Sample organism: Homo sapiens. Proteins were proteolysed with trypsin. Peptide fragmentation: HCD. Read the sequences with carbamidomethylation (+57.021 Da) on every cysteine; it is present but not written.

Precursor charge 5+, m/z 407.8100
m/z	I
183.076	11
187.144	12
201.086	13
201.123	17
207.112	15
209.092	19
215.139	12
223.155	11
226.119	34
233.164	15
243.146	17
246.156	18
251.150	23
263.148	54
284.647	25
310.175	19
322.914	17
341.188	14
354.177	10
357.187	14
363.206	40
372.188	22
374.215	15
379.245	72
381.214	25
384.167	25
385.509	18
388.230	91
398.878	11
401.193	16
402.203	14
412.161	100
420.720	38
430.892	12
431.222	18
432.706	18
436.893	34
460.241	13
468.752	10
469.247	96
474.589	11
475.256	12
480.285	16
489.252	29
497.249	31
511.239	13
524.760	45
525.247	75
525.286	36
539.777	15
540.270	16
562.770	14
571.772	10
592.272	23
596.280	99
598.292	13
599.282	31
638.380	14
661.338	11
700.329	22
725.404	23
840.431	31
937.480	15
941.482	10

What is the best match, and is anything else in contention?
EYHLAINKEPN(deam)SLHGGVR, good, 90%

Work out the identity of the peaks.
int(SL) 201.123 | int(HL-CO) 223.155 | int(NK) 243.146 | int(HL) 251.150 | y5 2+ 263.148 | int(NKE-H2O) 354.177 | y7 2+ 363.206 | int(NKE) 372.188 | y4 388.230 | y11 3+ 398.878 | b3-H2O 412.161 | y8 2+ 420.720 | y12 3+ 436.893 | y9-H2O 2+ 460.241 | y9 2+ 469.247 | y13 3+ 474.589 | y10-H2O 2+ 524.760 | b4-H2O 525.247 | y5 525.286 | b5-H2O 596.280 | y6 638.380 | y7 725.404 | y8 840.431 | y9 937.480

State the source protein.
Galactose mutarotase (GALM, Q96C23), residues 94 to 111.

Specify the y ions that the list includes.
y4, y5, y6, y7, y8, y9, y11, y12 and y13.